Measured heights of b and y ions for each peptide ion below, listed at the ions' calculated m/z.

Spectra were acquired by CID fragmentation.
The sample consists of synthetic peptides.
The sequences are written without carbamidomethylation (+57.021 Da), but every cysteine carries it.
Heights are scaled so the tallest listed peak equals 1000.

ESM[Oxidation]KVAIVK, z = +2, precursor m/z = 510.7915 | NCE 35
246.181:750 [y2] 359.265:250 [y3] 402.754:750 [y7²⁺] 430.302:1000 [y4] 446.270:1000 [y8²⁺]
529.371:750 [y5] 657.466:500 [y6] 775.402:250 [b7] 874.470:500 [b8]

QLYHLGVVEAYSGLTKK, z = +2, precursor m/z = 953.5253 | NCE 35
376.255:56 [y3] 405.213:56 [b3] 489.340:28 [y4] 542.272:69 [b4] 546.361:83 [y5]
548.306:28 [y10²⁺] 597.840:28 [y11²⁺] 633.393:139 [y6] 637.332:111 [b11²⁺] 655.356:250 [b5]
682.893:42 [y13²⁺] 709.359:14 [b13²⁺] 712.378:56 [b6] 751.422:333 [y14²⁺] 765.901:42 [b14²⁺]
796.456:181 [y7] 811.446:139 [b7] 816.425:83 [b15²⁺] 832.954:361 [y15²⁺] 867.493:278 [y8]
880.473:278 [b16²⁺] 889.496:264 [y16²⁺] 910.515:139 [b8] 996.536:264 [y9] 1039.557:83 [b9]
1095.604:528 [y10] 1110.594:56 [b10] 1194.673:139 [y11] 1251.694:1000 [y12] 1273.658:83 [b11]
1360.690:28 [b12] 1364.778:306 [y13] 1501.837:111 [y14] 1530.795:69 [b14] 1631.843:28 [b15]
1664.901:28 [y15]

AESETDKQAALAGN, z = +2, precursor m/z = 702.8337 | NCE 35
261.119:210 [y3] 374.203:200 [y4] 417.162:20 [b4] 445.241:120 [y5] 516.278:160 [y6]
518.209:30 [b5] 572.778:550 [b11²⁺] 602.794:70 [y12²⁺] 608.296:1000 [b12²⁺] 633.236:50 [b6]
636.807:620 [b13²⁺] 644.336:40 [y7] 667.315:20 [y13²⁺] 761.331:60 [b7] 772.431:40 [y8]
887.458:50 [y9] 889.390:90 [b8] 960.427:250 [b9] 988.506:60 [y10] 1031.464:480 [b10]
1144.548:830 [b11] 1204.580:10 [y12] 1215.585:160 [b12] 1272.607:20 [b13]

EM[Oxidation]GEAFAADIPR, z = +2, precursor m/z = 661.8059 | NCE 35
272.172:680 [y2] 277.085:60 [b2] 334.107:20 [b3] 385.256:420 [y3] 430.735:20 [y8²⁺]
463.149:40 [b4] 500.283:440 [y4] 534.186:50 [b5] 571.320:670 [y5] 597.285:40 [y11²⁺]
642.357:1000 [y6] 681.255:40 [b6] 752.292:90 [b7] 789.425:780 [y7] 823.329:50 [b8]
860.462:620 [y8] 938.356:120 [b9] 989.505:30 [y9] 1046.526:300 [y10] 1051.440:190 [b10]
1148.493:20 [b11]

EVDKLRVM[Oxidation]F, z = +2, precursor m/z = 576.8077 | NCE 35
313.122:20 [y2] 405.239:50 [y6²⁺] 412.190:20 [y3] 462.752:80 [y7²⁺] 494.268:70 [b8²⁺]
512.286:40 [y8²⁺] 568.291:1000 [y4] 681.375:100 [y5] 741.425:20 [b6] 809.470:30 [y6]
840.494:20 [b7] 924.497:50 [y7]

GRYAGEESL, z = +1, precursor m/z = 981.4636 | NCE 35
377.193:44 [b3] 448.230:67 [b4] 477.219:22 [y4] 505.252:111 [b5] 534.241:22 [y5]
605.278:44 [y6] 634.294:800 [b6] 763.337:1000 [b7] 768.341:111 [y7] 850.369:289 [b8]
924.442:22 [y8]